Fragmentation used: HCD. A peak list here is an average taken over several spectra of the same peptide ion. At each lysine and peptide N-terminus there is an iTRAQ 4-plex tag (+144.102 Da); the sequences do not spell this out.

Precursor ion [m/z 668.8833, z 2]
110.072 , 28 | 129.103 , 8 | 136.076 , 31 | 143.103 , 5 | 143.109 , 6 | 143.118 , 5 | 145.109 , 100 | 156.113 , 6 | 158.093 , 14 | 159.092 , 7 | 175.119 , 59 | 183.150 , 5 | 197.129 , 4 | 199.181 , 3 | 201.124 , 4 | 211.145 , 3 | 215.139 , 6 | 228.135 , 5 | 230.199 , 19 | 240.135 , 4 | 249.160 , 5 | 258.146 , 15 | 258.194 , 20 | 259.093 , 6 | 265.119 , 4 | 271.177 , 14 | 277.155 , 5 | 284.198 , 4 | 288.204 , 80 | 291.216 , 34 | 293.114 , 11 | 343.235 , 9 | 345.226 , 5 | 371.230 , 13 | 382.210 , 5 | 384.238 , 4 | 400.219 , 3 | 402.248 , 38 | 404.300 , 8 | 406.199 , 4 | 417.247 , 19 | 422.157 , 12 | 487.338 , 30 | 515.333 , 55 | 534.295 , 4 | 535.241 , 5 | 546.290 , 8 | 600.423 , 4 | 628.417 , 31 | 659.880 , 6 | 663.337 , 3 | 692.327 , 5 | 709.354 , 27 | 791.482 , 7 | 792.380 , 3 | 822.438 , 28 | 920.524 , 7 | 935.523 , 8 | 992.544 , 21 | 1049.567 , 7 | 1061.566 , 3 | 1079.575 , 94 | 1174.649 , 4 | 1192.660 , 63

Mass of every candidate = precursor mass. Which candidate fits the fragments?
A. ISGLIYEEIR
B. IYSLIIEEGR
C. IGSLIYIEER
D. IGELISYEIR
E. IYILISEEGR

The answer is A, ISGLIYEEIR.

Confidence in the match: very high, 99%
Identified fragments: y1+ at 175.119, y2+ at 288.204, y3+ at 417.247, y4+ at 546.290, y5+ at 709.354, y6+ at 822.438, y7+ at 935.523, y8+ at 992.544, y9+ at 1079.575, b1+ at 258.194, b2+ at 345.226, b3+ at 402.248, b4+ at 515.333, b5+ at 628.417, b6+ at 791.482, b7+ at 920.524, b8+ at 1049.567, y1-NH3+ at 158.093, y2-NH3+ at 271.177, y3-NH3+ at 400.219, y5-NH3+ at 692.327, y9-H2O+ at 1061.566, b3-H2O+ at 384.238, a1+ at 230.199, a4+ at 487.338, a5+ at 600.423, precursor-H2O++ at 659.880, int. SGL-H2O at 240.135, int. IY-CO at 249.160, int. SGL at 258.146, int. EE at 259.093, int. YE-CO at 265.119, int. IY at 277.155, int. GLI at 284.198, int. YE at 293.114, int. SGLI at 371.230, int. IYE at 406.199, int. YEE at 422.157, int. IYEE at 535.241, immonium Y at 136.076, intact tag at 145.109